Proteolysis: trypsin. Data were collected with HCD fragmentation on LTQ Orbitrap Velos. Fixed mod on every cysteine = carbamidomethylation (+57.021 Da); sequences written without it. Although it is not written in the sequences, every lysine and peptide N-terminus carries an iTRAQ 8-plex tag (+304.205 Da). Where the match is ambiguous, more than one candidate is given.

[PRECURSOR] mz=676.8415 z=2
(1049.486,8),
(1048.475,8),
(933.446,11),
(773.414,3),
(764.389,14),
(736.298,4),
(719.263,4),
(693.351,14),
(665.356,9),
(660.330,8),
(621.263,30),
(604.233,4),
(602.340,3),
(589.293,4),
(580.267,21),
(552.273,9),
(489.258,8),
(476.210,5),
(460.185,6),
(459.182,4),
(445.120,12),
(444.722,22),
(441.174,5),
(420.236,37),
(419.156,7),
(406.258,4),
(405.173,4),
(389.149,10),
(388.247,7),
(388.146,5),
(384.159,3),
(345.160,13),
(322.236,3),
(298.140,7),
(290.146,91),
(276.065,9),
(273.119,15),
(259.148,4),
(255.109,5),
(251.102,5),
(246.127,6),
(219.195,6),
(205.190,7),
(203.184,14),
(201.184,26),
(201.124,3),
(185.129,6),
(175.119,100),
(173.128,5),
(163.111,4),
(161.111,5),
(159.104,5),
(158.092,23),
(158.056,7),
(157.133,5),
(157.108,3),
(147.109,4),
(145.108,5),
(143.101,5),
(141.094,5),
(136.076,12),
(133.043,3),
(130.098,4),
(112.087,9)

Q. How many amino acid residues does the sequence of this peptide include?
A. It contains 9 residues.

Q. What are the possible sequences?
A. {"N[+0.9840]CLALADDR": "99%"}

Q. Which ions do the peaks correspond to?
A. 112.087 is immonium R-NH3 | 133.043 is immonium C(cam) | 157.108 is y1-H2O | 157.133 is internal-LA-CO | 158.092 is y1-NH3 | 175.119 is y1 | 185.129 is internal-LA | 273.119 is y2-NH3 | 290.146 is y2 | 345.160 is internal-CLA | 388.146 is y3-NH3 | 405.173 is y3 | 420.236 is b1 | 459.182 is y4-NH3 | 476.210 is y4 | 552.273 is a2 | 580.267 is b2 | 589.293 is y5 | 660.330 is y6 | 665.356 is a3 | 693.351 is b3 | 764.389 is b4 | 773.414 is y7 | 933.446 is y8

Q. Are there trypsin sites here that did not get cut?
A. Missed cleavages: none.

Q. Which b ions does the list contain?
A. b1, b2, b3 and b4.

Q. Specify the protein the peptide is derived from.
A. Core histone macro-H2A.1 (Macroh2a1, Q02874, Rattus norvegicus), residues 292 to 300.

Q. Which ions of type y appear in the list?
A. y1, y2, y3, y4, y5, y6, y7 and y8.